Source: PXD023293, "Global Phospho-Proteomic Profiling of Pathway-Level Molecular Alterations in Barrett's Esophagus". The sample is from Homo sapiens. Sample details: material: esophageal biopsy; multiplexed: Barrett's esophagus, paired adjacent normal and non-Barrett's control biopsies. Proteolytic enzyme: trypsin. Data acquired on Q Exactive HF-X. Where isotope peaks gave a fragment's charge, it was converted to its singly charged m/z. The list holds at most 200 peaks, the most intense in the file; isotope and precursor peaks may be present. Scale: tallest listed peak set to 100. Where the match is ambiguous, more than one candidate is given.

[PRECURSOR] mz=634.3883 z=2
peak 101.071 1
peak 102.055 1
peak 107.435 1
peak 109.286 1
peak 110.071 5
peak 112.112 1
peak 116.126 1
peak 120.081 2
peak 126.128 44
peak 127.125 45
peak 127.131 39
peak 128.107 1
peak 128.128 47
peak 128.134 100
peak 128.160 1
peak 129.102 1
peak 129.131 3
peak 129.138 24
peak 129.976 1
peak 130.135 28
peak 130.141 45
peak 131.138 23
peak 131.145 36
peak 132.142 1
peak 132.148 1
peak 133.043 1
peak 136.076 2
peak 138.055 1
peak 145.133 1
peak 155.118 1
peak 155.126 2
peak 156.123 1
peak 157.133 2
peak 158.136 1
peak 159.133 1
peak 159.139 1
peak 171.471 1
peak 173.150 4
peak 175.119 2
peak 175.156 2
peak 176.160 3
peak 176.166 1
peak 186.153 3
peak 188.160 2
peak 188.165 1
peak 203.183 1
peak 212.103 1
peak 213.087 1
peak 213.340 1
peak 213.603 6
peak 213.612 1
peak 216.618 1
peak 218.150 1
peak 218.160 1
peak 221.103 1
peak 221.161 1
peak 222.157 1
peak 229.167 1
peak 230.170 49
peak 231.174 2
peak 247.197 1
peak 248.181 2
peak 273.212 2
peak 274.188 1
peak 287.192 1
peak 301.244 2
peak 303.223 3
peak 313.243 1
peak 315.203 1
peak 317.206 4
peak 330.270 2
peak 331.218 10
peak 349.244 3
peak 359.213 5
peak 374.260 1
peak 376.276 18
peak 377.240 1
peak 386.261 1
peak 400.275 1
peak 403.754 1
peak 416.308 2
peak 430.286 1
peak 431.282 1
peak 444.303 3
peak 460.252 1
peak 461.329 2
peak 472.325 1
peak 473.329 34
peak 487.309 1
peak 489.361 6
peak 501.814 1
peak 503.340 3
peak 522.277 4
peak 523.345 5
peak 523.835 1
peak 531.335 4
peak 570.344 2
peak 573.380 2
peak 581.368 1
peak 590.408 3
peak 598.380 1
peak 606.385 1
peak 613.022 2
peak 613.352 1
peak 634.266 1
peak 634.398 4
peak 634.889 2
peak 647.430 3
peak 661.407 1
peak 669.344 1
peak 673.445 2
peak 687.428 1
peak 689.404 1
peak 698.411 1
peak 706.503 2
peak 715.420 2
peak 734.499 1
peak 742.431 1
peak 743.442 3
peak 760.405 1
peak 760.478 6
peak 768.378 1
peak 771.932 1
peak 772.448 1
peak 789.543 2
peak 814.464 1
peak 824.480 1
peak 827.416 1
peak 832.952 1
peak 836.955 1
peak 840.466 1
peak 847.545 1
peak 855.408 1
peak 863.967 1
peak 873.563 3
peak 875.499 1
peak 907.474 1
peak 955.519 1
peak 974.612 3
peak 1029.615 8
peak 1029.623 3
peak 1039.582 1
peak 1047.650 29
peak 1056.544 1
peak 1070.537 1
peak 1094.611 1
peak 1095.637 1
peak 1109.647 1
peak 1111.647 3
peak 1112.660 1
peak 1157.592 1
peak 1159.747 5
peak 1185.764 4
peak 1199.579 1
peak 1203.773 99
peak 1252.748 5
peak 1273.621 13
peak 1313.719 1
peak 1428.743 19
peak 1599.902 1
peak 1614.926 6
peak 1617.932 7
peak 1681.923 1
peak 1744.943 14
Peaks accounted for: 376.276 y_1 +K(tmt) | 489.361 y_2 +L | 590.408 y_3 +T | 824.480 y_5 +SM(ox) | 331.218 b_1 +(tmt)-T | 444.303 b_2 +L | 531.335 b_3 +S | 573.380 y_3-NH3 | 673.445 y_4-CH4SO | 760.478 y_5-CH4SO | 873.563 y_6-CH4SO | 715.420 b_5-CH4SO | 303.223 a_1 | 416.308 a_2 | 503.340 a_3 | 230.170 intact tag | 126.128 reporter ion | 127.125 reporter ion | 127.131 reporter ion | 128.128 reporter ion | 128.134 reporter ion | 129.131 reporter ion | 129.138 reporter ion | 130.135 reporter ion | 130.141 reporter ion | 131.138 reporter ion | 131.145 reporter ion | 132.142 reporter ion M+1 | 132.148 reporter ion M+1 | 231.174 intact tag M+1
Candidates: {"(tmt)-TLSM(ox)TLK(tmt)": "high"}
Elemental formula: C50[13C]8H104N10[15N]2O16S
Error: -0.2 ppm
Matched intensity: 58%
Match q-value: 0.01
Protein: Vacuolar protein sorting-associated protein 52 homolog (VPS52, Q8N1B4)
Neutral mass: 1266.762 Da